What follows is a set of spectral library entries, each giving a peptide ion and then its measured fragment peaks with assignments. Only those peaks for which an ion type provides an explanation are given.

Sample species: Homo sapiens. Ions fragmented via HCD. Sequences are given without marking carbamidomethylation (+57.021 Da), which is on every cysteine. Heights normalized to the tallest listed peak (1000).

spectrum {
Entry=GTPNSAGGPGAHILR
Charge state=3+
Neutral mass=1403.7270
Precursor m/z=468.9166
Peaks
110.072 (91)[H immonium] 131.082 (398)[a2] 159.077 (345)[b2] 175.119 (279)[y1]
184.108 (136)[internal-PN-CO] 202.082 (118)[internal-NS] 212.103 (1000)[internal-PN] 238.119 (106)[b3-H2O]
255.109 (57)[internal-NSA-H2O] 269.676 (97)[y4^2] 273.120 (116)[internal-NSA] 281.124 (71)[internal-PNS-H2O]
288.203 (313)[y2] 299.135 (244)[internal-PNS] 352.162 (96)[b4-H2O] 353.145 (109)[b4-NH3]
370.172 (82)[b4] 382.232 (262)[y7^2] 401.287 (380)[y3] 410.744 (145)[y8^2]
416.227 (530)[y13^3] 439.254 (468)[y9^2] 462.914 (136)[parent-H2O^3] 474.773 (206)[y10^2]
509.283 (78)[y11-H2O^2] 510.233 (51)[b6-H2O] 518.289 (446)[y11^2] 538.346 (565)[y4]
566.306 (58)[y12-H2O^2] 566.799 (115)[y12-NH3^2] 575.311 (264)[y12^2] 609.385 (121)[y5]
623.836 (306)[y13^2] 666.405 (291)[y6] 763.458 (424)[y7] 820.479 (189)[y8]
877.500 (432)[y9] 948.541 (100)[y10] 1035.573 (97)[y11]
}
Probability correct: 0.99

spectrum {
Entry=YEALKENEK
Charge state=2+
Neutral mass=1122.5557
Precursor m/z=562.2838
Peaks
129.102 (242)[y1-H2O] 130.086 (93)[y1-NH3] 136.075 (1000)[Y immonium] 147.112 (141)[y1]
201.087 (16)[internal-EA] 242.185 (34)[internal-LK] 258.144 (66)[y2-H2O] 265.117 (951)[a2]
276.155 (40)[y2] 293.112 (721)[b2] 324.170 (32)[y5^2] 346.137 (16)[b3-H2O]
364.149 (408)[b3] 372.189 (15)[y3-H2O] 373.172 (18)[y3-NH3] 380.712 (55)[y6^2]
390.197 (167)[y3] 416.231 (340)[y7^2] 442.266 (40)[internal-EALK] 449.236 (48)[a4]
471.747 (217)[y8-H2O^2] 477.234 (36)[b4] 480.752 (230)[y8^2] 501.228 (149)[y4-H2O]
519.239 (301)[y4] 553.773 (68)[parent-NH3^2] 629.323 (39)[y5-H2O] 630.314 (51)[y5-NH3]
647.334 (454)[y5] 716.361 (14)[b6-H2O] 734.377 (15)[b6] 742.406 (36)[y6-H2O]
743.390 (16)[y6-NH3] 760.417 (297)[y6] 813.444 (79)[y7-H2O] 814.435 (101)[y7-NH3]
831.454 (961)[y7] 848.415 (35)[b7] 942.488 (71)[y8-H2O] 960.495 (205)[y8]
977.454 (72)[b8]
}
Probability correct: 0.99

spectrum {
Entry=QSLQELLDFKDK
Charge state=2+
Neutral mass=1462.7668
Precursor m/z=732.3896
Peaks
120.081 (97)[F immonium] 129.102 (333)[y1-H2O] 130.086 (68)[y1-NH3] 147.113 (141)[y1]
188.103 (111)[a2] 198.087 (188)[b2-H2O] 199.071 (65)[b2-NH3] 216.098 (197)[b2]
242.150 (127)[internal-LQ] 244.130 (51)[y2-H2O] 258.108 (160)[internal-QE] 262.139 (383)[y2]
276.169 (161)[internal-FK] 311.171 (201)[b3-H2O] 312.153 (151)[b3-NH3] 329.182 (326)[b3]
342.202 (57)[internal-LLD] 371.192 (110)[internal-LQE] 390.235 (235)[y3] 391.197 (78)[internal-DFK]
439.228 (112)[b4-H2O] 440.214 (273)[b4-NH3] 506.224 (71)[internal-DFKD] 519.293 (53)[y4-H2O]
537.303 (585)[y4] 559.298 (97)[y9-H2O^2] 559.792 (127)[y9-NH3^2] 568.273 (124)[b5-H2O]
569.256 (334)[b5-NH3] 624.845 (67)[y10^2] 634.320 (59)[y5-H2O] 650.330 (154)[b11-H2O^2]
652.329 (488)[y5] 659.843 (50)[y11-NH3^2] 681.357 (82)[b6-H2O] 682.339 (93)[b6-NH3]
723.384 (839)[parent-H2O^2] 723.881 (1000)[parent-NH3^2] 747.400 (53)[y6-H2O] 765.412 (481)[y6]
794.440 (51)[b7-H2O] 878.498 (439)[y7] 909.467 (229)[b8-H2O] 989.536 (119)[y8-H2O]
1007.541 (524)[y8] 1117.592 (60)[y9-H2O] 1118.573 (278)[y9-NH3] 1135.598 (253)[y9]
1248.682 (193)[y10] 1335.703 (76)[y11]
}
Probability correct: 0.99